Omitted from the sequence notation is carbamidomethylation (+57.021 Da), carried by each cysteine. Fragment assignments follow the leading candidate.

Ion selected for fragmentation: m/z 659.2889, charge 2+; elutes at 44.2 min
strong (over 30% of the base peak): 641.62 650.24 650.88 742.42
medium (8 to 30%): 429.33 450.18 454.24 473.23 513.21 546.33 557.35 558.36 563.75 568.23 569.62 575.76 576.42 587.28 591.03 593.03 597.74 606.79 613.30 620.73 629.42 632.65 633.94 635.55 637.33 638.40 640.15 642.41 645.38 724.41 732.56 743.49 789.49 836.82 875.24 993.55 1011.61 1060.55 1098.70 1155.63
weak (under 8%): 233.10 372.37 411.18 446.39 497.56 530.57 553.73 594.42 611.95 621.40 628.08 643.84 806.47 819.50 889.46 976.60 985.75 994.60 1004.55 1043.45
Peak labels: y5+ 454.24 | y7+ +GG 568.23 | y9+ +SS 742.42 | y10+ +F 889.46 | y13+ +GGG 1060.55 | b5+ 372.37 | b6+ +G 429.33 | b7+ +F 576.42 | b12+ 1011.61 | b13+ +S 1098.70 | b14+ +G 1155.63 | y8-H2O+ 637.33 | y9-H2O+ 724.41 | b6-H2O+ 411.18 | b7-H2O+ 558.36 | b8-H2O+ 645.38 | b10-H2O+ 789.49 | b12-H2O+ 993.55 | precursor-H2O++ 650.24 | y8-H2O+ isotope 638.40 | y9+ isotope 743.49 | b12-H2O+ isotope 994.60
Candidate: GSIGGGFSSGGFSGGS (0.50) or GSLGGGFSSGGFSGGS (0.50)
Precursor neutral mass: 1316.563 Da

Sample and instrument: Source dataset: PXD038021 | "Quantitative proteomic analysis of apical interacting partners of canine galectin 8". This sample is of Canis lupus familiaris origin. Enzymatic digestion was performed using trypsin. How were the spectra acquired? On LTQ Orbitrap Elite, using CID. Fragments were measured at unit resolution, so match them within 0.5 m/z.